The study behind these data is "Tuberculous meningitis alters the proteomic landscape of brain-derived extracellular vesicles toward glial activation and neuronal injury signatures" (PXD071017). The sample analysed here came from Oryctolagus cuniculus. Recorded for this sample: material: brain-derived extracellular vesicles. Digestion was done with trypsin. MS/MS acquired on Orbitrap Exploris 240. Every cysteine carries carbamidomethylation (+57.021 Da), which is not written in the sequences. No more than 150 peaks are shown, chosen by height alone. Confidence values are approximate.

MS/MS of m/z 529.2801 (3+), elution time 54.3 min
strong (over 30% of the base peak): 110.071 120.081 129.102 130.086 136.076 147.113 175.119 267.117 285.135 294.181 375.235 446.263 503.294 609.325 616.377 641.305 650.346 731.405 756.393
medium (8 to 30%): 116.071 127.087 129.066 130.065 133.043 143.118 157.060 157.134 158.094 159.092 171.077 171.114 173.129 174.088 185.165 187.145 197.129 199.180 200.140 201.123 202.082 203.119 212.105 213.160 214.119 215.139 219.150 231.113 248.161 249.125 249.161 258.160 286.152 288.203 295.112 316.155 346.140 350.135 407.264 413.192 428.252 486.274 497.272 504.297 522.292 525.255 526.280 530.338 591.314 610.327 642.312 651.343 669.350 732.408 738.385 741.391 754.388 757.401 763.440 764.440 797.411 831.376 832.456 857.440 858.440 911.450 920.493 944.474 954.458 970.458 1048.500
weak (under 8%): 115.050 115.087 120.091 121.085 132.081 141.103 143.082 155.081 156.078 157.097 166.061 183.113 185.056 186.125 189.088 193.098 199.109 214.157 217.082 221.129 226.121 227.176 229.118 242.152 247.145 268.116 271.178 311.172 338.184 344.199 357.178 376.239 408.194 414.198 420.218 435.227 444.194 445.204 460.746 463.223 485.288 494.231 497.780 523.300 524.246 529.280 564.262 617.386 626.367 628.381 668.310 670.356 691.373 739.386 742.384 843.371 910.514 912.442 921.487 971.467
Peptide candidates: {"FHQLDITDLQSIR": "very strong, 99%"}
Elemental formula: C70H112N20O22; Calculated mass: 1584.8260 Da; Precursor mass error: -4.7 ppm; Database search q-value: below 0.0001; Measured neutral mass: 1584.818 Da
Fragment matches: 110.071 (imm. H); 120.081 (imm. F); 121.085 (imm. F 13C); 158.094 (y1-NH3); 175.119 (y1); 271.178 (y2-NH3); 285.135 (b2); 288.203 (y2); 357.178 (QLD internal); 375.235 (y3); 376.239 (y3 13C); 413.192 (b3); 414.198 (b3 13C); 485.288 (y4-H2O); 503.294 (y4); 504.297 (y4 13C); 526.280 (b4); 529.280 (precursor 3+); 616.377 (y5); 617.386 (y5 13C); 641.305 (b5); 642.312 (b5 13C); 731.405 (y6); 732.408 (y6 13C); 754.388 (b6); 832.456 (y7); 970.458 (b8); 971.467 (b8 13C)
Likely interfering peptide: NSTFSDLFK, charge 2, m/z 529.76; its peaks: 147.113 (y1); 202.082 (b2); 294.181 (y2); 407.264 (y3); 522.292 (y4); 609.325 (y5); 756.393 (y6); 857.440 (y7); 944.474 (y8)